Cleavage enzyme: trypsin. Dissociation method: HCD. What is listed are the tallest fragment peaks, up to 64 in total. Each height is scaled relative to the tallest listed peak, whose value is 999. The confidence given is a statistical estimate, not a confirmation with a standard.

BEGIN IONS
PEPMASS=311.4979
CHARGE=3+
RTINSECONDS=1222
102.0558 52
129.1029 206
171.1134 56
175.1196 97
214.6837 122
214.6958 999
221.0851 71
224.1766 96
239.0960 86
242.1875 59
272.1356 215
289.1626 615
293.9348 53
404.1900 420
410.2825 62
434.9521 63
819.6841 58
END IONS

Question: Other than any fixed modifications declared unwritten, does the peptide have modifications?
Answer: Modifications to report: none.

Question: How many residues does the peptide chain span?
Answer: 8 residues.

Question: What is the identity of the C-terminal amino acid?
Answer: R, arginine.

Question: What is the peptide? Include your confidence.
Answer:
1. KLSEADNR (very high, 99%)

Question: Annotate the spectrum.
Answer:
y_2: 289.1626
y_3: 404.1900
y_2-NH3: 272.1356
y_1: 175.1196
b_2-H2O: 224.1766
b_2: 242.1875
Imm-E: 102.0558

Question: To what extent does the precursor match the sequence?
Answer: From the calculated m/z, 311.4980, an error of -0.5 ppm follows.

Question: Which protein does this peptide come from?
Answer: Translocon-associated protein subunit gamma (SSR3, Q9UNL2, Homo sapiens), residues 103 to 110 (other genes whose proteins hold it: 1).

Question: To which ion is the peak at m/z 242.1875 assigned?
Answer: The peak at m/z 242.1875 is the ion b_2, which here means the first 2 residues (KL), charge 1+.